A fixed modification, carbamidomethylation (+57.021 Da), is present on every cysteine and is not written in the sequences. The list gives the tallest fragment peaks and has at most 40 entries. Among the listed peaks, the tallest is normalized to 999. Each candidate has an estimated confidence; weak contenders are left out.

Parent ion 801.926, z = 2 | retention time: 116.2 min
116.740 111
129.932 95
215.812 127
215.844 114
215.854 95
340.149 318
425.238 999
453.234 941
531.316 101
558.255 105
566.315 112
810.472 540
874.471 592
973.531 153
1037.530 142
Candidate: (pyro)-QLDILYPM(ox)VVDVAK
P(correct): 90%
Other candidates: -
Matched intensity: 88%; Bond coverage: 5 of 13; Protein: Uncharacterized protein (AWC38_SpisGene3395, A0A2B4STM0); Residues: 407-420; Organism: Stylophora pistillata; Precursor neutral mass: 1601.837 Da; Stretches of unproven order: Q1-D3, P7-V9, V10-K14
Explained peaks:
* 531.316 = y5+
* 874.471 = y8+
* 1037.530 = y9+
* 340.149 = b3+
* 453.234 = b4+
* 566.315 = b5+
* 810.472 = y8-CH4SO+
* 973.531 = y9-CH4SO+
* 425.238 = a4+
* 558.255 = internal-PM(ox)VVD

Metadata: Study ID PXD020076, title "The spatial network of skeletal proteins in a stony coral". Sample from Stylophora pistillata. Experimental condition: material: skeleton (cleaned skeletal powder); treatment: BS3 cross-linking; extract: EDTA-soluble skeletal organic matrix. Proteolytic enzyme: trypsin. Instrument: Q Exactive HF.